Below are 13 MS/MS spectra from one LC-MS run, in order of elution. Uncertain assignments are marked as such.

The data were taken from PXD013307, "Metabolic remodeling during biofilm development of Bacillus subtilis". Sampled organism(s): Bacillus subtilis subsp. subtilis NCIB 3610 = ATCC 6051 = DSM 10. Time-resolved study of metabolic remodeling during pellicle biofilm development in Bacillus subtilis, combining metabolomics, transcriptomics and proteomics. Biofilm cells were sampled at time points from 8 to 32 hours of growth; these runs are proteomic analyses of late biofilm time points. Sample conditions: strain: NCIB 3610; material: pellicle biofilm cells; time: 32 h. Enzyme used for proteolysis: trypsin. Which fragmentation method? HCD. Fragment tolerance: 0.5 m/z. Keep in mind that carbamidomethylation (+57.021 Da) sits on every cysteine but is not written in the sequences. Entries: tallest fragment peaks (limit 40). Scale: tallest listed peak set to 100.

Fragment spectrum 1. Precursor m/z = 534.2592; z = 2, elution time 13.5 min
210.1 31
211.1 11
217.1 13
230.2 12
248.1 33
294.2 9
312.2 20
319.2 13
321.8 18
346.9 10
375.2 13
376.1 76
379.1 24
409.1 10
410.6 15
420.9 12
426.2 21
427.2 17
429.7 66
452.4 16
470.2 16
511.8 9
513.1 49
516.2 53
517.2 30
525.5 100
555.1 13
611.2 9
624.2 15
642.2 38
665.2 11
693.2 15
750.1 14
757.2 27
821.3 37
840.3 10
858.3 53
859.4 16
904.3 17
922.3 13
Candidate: no peptide assigned
Observed mass: 1066.504 Da

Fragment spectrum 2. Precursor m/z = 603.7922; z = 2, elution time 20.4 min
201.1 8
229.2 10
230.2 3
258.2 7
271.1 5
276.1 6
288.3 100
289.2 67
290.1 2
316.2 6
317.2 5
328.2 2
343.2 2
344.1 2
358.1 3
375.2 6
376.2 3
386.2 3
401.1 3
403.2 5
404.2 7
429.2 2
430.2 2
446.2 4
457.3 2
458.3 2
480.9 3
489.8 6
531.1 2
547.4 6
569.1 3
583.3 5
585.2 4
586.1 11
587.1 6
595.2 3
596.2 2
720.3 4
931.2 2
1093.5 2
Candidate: LDEEHHGLEK
Estimated confidence: 99%
Other candidates: nothing close
Modifications: none
Intensity explained: 19%
Backbone bonds with an ion: 7 of 9
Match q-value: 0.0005
Protein: Lon protease 1 (lon1, P37945)
Location: 318-327
Observed mass: 1205.570 Da
Specificity: one end was not made by the enzyme
Order not fixed by the main ion series: G7-L8, E9-K10
Fragment matches:
201.1 → a2
229.2 → b2
258.2 → y2-H2O
276.1 → y2
358.1 → b3
429.2 → y4-NH3
446.2 → y4
489.8 → y8++
547.4 → y9++
583.3 → y5
720.3 → y6
1093.5 → y9

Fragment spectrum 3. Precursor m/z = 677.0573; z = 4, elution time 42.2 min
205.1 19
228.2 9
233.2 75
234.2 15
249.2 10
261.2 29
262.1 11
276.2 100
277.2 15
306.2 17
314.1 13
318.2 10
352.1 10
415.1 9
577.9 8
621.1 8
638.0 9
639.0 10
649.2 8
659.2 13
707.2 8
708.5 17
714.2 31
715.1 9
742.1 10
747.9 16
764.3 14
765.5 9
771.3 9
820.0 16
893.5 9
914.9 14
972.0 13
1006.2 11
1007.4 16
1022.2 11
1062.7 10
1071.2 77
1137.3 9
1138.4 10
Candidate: IFGFTPTNGMHNIHMNQ[Deamidated]GNAMDTR
Estimated confidence: 25%
Other candidates: IFGFTPTNGMHNIHMN[Deamidated]QGNAMDTR 25%; IFGFTPTN[Deamidated]GMHNIHMNQGNAMDTR 20%; IFGFTPTNGMHNIHMNQGN[Deamidated]AMDTR 15%
Protein: Uncharacterized protein YukJ (yukJ, C0SPB1)
Location: 150-173
Observed mass: 2704.200 Da
Fragment matches under the best match:
233.2 → a2
261.2 → b2
276.2 → y2
318.2 → b3
659.2 → b12++
707.2 → y6 or b13-H2O++
714.2 → y19+++
747.9 → y20+++
764.3 → y7
914.9 → y16++
1007.4 → y9
1022.2 → y18++
1138.4 → y10

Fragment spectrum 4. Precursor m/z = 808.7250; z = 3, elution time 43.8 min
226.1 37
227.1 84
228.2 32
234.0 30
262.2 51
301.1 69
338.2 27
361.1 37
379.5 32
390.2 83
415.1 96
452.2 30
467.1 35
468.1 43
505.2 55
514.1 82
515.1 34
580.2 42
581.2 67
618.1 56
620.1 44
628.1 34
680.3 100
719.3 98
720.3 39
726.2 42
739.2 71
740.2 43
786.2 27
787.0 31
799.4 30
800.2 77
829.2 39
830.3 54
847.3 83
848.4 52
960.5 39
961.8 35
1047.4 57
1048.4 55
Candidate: YHNVPGAPEFTYSIQTIDQSR as its M+1 isotope
Estimated confidence: 50%
Other candidates: YHN[Deamidated]VPGAPEFTYSIQTIDQSR 25%; YHNVPGAPEFTYSIQ[Deamidated]TIDQSR 10%; anything else 15%
Protein: NADH dehydrogenase-like protein YutJ (yutJ, O32117)
Location: 109-129
Observed mass: 2423.153 Da (M+1 peak)
Fragment matches under the best match:
262.2 → y2
301.1 → b2
390.2 → y3
415.1 → b3
505.2 → y4
618.1 → y5
719.3 → y6
720.3 → y6 isotope
739.2 → b7
740.2 → b7 isotope
786.2 → y13-NH3++
847.3 → y7
848.4 → y7 isotope
960.5 → y8
1047.4 → y9

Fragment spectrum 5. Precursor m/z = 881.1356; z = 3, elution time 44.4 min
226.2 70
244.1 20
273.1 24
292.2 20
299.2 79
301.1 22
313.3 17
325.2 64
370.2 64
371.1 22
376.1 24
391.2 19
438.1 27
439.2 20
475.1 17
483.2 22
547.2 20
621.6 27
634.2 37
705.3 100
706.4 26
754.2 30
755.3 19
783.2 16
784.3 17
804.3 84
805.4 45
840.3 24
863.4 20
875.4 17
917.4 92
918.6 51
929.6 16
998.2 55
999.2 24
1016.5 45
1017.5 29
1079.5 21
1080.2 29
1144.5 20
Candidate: GIQALYHGWTSGKPQVLVASGVTDR as its M+1 isotope
Estimated confidence: 90%
Other candidates: nothing close
Modifications: none
Intensity explained: 62%
Backbone bonds with an ion: 15 of 24
Protein: Polyketide synthase PksL (pksL, Q05470)
Location: 1733-1757
Observed mass: 2640.385 Da (M+1 peak)
Order not fixed by the main ion series: G1-Q3, W9-K13, G21-V22, T23-R25
Fragment matches:
273.1 → y2-NH3
299.2 → b3
370.2 → b4
371.1 → b4 isotope
391.2 → y3
483.2 → b5
547.2 → y5
621.6 → y12++
634.2 → y6
705.3 → y7
706.4 → y7 isotope
804.3 → y8
805.4 → y8 isotope
840.3 → b8
917.4 → y9
929.6 → y18++
998.2 → y19++
1016.5 → y10
1017.5 → y10 isotope
1079.5 → y20++
1144.5 → y11

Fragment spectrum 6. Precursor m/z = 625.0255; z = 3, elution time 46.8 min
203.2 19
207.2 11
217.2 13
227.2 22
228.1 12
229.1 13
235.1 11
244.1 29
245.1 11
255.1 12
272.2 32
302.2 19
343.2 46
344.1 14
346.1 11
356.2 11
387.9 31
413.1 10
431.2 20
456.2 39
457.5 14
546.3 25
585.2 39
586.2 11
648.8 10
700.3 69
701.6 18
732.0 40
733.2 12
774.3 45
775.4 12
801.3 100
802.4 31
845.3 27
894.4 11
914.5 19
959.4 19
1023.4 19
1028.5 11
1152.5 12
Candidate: FSLTKPIIQAPMAGGITK
Estimated confidence: 85%
Other candidates: anything else 15%
Modifications: none
Intensity explained: 34%
Backbone bonds with an ion: 6 of 17
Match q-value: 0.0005
Protein: Probable nitronate monooxygenase (yrpB, O05413)
Location: 8-25
Observed mass: 1872.055 Da
Order not fixed by the main ion series: F1-S2, L3-K5, P6-Q9, P11-M12, G14-K18
Fragment matches:
207.2 → a2
235.1 → b2
343.2 → y3-H2O
387.9 → y8++
431.2 → b4-H2O
546.3 → y6
648.8 → y13++
700.3 → b13++
774.3 → y8
775.4 → y8 isotope
845.3 → y9
1028.5 → b9

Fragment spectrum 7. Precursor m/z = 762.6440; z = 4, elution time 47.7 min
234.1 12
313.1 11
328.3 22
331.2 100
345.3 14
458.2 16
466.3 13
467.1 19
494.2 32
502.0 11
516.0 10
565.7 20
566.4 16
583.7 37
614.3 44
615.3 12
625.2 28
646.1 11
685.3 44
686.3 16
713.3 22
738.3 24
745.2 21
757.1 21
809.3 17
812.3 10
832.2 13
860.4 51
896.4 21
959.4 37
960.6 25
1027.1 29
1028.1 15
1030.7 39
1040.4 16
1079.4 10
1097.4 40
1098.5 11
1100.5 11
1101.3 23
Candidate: TMGIHHITAIVGHPQENTDFYAGVLGLR
Estimated confidence: 85%
Other candidates: anything else 15%
Modifications: none
Intensity explained: 24%
Backbone bonds with an ion: 7 of 27
Observed mass: 3046.547 Da
Order not fixed by the main ion series: T1-T8, A9-D19, G23-V24, G26-R28
Fragment matches:
345.3 → y3
458.2 → y4
614.3 → y6
615.3 → y6 isotope
685.3 → y7
686.3 → y7 isotope
812.3 → b22+++
960.6 → b18-H2O++
1027.1 → b19++
1079.4 → y20++
1100.5 → b20++

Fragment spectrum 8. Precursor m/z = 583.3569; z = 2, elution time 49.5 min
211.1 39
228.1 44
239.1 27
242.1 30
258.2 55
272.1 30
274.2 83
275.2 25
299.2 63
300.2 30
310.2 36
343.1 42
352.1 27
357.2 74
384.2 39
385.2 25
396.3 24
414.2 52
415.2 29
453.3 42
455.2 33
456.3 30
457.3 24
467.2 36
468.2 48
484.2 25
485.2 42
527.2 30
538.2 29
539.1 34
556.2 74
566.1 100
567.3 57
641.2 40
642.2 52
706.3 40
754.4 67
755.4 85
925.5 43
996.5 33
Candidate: GLAGIINLAAPR
Estimated confidence: 99%
Other candidates: nothing close
Modifications: none
Intensity explained: 22%
Backbone bonds with an ion: 8 of 11
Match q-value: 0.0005
Protein: Asparagine synthetase [glutamine-hydrolyzing] 2 (asnH, P42113)
Location: 3-14
Observed mass: 1164.699 Da
Specificity: one end was not made by the enzyme
Order not fixed by the main ion series: G1-A3, P11-R12
Fragment matches:
242.1 → b3
272.1 → y2
299.2 → b4
343.1 → y3
396.3 → y4-H2O
414.2 → y4
527.2 → y5
641.2 → y6
754.4 → y7

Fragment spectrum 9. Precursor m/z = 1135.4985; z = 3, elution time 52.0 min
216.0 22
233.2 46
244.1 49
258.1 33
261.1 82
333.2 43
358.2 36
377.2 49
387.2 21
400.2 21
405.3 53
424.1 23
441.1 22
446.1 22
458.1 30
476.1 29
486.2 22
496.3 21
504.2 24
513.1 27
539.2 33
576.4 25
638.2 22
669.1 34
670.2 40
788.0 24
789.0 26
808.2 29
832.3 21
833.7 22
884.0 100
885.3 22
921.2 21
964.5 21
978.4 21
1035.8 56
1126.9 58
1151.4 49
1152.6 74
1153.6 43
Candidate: NEN[Deamidated]VSNPMQHYDLSEAPYYPDDLQSYWK
Estimated confidence: 35%
Other candidates: NENVSN[Deamidated]PMQHYDLSEAPYYPDDLQSYWK 20%; NENVSNPMQ[Deamidated]HYDLSEAPYYPDDLQSYWK 10%; N[Deamidated]ENVSNPMQHYDLSEAPYYPDDLQSYWK 5%; anything else 30%
Observed mass: 3403.474 Da
Fragment matches under the best match:
216.0 → a2
244.1 → b2
333.2 → y2
441.1 → b4-NH3
458.1 → b4
496.3 → y3
576.4 → y9++
788.0 → y12++
884.0 → y21+++
964.5 → b17++
1126.9 → y18++
1151.4 → y9
1152.6 → b10
1153.6 → b10 isotope

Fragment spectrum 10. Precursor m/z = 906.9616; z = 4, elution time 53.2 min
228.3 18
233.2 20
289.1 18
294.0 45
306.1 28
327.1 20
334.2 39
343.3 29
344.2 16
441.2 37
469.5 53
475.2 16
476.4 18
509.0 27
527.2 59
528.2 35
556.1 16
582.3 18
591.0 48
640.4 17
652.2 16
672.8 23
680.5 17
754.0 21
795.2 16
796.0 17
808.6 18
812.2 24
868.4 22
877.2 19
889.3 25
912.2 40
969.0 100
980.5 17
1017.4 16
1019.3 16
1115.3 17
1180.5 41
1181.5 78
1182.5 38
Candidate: WFVKPNDEVDEDDVLAEVQNDKAVVEIPSPVK as its M+1 isotope
Estimated confidence: 75%
Other candidates: WFVKPNDEVDEDDVLAEVQN[Deamidated]DKAVVEIPSPVK 5%; anything else 20%
Protein: Dihydrolipoyllysine-residue acetyltransferase component of pyruvate dehydrogenase complex (pdhC, P21883)
Location: 22-53
Observed mass: 3623.817 Da (M+1 peak)
Fragment matches under the best match:
228.3 → y2-H2O
306.1 → a2
334.2 → b2
343.3 → y3
509.0 → b8++
527.2 → y5
640.4 → y6
680.5 → b11++
795.2 → b13++
812.2 → y15++
868.4 → y8
912.2 → y17++
969.0 → y18++
1115.3 → b19++ or b9

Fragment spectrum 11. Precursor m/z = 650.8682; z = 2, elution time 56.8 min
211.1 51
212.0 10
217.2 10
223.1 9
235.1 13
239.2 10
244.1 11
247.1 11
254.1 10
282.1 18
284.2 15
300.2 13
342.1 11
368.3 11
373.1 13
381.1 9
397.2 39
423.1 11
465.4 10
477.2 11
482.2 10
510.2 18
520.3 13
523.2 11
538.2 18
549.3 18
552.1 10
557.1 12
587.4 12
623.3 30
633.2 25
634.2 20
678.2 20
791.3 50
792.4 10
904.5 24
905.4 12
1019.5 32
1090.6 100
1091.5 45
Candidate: PIADILEFNLR
Estimated confidence: 99%
Other candidates: nothing close
Modifications: none
Intensity explained: 60%
Backbone bonds with an ion: 6 of 10
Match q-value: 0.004
Protein: Transcriptional regulatory protein WalR (walR, P37478)
Location: 13-23
Observed mass: 1299.722 Da
Order not fixed by the main ion series: P1-I2, F8-R11
Fragment matches:
211.1 → b2
254.1 → a3
282.1 → b3
397.2 → b4
510.2 → b5
549.3 → y4
623.3 → b6
678.2 → y5
791.3 → y6
792.4 → y6 isotope
904.5 → y7
905.4 → y7 isotope
1019.5 → y8
1090.6 → y9
1091.5 → y9 isotope

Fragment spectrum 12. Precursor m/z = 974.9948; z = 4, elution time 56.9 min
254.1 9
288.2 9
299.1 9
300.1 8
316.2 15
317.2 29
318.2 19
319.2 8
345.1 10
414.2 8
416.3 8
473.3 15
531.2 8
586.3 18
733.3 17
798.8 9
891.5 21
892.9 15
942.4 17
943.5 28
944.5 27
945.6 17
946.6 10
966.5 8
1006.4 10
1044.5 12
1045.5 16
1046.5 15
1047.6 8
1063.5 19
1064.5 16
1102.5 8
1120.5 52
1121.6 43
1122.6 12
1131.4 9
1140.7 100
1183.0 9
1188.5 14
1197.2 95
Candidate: SLTQLAEEHGFTVVNQHSDAN[Deamidated]IIASIGGDGTFLQAVR
Estimated confidence: 35%
Other candidates: SLTQLAEEHGFTVVN[Deamidated]QHSDANIIASIGGDGTFLQAVR 15%; SLTQ[Deamidated]LAEEHGFTVVNQHSDANIIASIGGDGTFLQAVR 15%; SLTQLAEEHGFTVVNQHSDANIIASIGGDGTFLQAVR as its M+1 isotope 15%; anything else 20%
Observed mass: 3895.950 Da
Fragment matches under the best match:
345.1 → y3
473.3 → y4
586.3 → y5
733.3 → y6
891.5 → y8
1006.4 → y9
1045.5 → y10-H2O
1063.5 → y10
1064.5 → y10 isotope
1102.5 → y11-H2O
1120.5 → y11
1121.6 → y11 isotope
1131.4 → b21-H2O++
1140.7 → b21++
1188.5 → b22-NH3++ or b22-H2O++
1197.2 → b22++

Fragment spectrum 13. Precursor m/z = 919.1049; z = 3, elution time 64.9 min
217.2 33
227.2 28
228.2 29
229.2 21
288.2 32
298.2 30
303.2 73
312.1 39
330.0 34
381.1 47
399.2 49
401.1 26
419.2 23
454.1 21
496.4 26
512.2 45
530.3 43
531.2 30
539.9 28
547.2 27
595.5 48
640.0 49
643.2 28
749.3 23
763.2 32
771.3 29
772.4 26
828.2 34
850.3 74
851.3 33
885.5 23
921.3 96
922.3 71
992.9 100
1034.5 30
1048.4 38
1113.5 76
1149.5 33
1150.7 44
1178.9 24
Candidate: unidentified
Observed mass: 2754.293 Da